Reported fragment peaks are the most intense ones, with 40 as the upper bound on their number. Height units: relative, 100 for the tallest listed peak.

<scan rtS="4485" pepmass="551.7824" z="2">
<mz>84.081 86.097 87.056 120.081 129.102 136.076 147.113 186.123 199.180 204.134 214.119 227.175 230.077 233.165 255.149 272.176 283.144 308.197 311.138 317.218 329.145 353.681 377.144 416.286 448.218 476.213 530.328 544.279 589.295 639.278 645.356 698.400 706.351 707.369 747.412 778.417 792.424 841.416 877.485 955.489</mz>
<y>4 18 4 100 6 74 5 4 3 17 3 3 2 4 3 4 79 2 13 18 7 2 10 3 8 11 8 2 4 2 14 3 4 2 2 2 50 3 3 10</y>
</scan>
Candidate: FYFDNVLGK
Estimated probability: 99%
Modifications: none; Chemical formula: C54H75N11O14; Monoisotopic mass: 1101.5495 Da; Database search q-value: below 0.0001; Measured neutral mass: 1101.550 Da; Order taken from the database: none
Fragment ions:
- 147.113: y1
- 204.134: y2
- 317.218: y3
- 416.286: y4
- 530.328: y5
- 645.356: y6
- 792.424: y7
- 955.489: y8
- 311.138: b2
- 129.102: y1-H2O
- 186.123: y2-H2O
- 283.144: a2
- 214.119: NV internal
- 230.077: DN internal
- 329.145: DNV internal
- 377.144: FDN internal
- 476.213: FDNV internal
- 84.081: imm. K-NH3
- 86.097: imm. L/I
- 87.056: imm. N
- 120.081: imm. F
- 136.076: imm. Y

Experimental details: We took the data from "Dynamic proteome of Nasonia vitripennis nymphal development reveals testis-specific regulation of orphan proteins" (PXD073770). The sample was obtained from Nasonia vitripennis. Digestion enzyme: trypsin. Instrument = Q Exactive HF.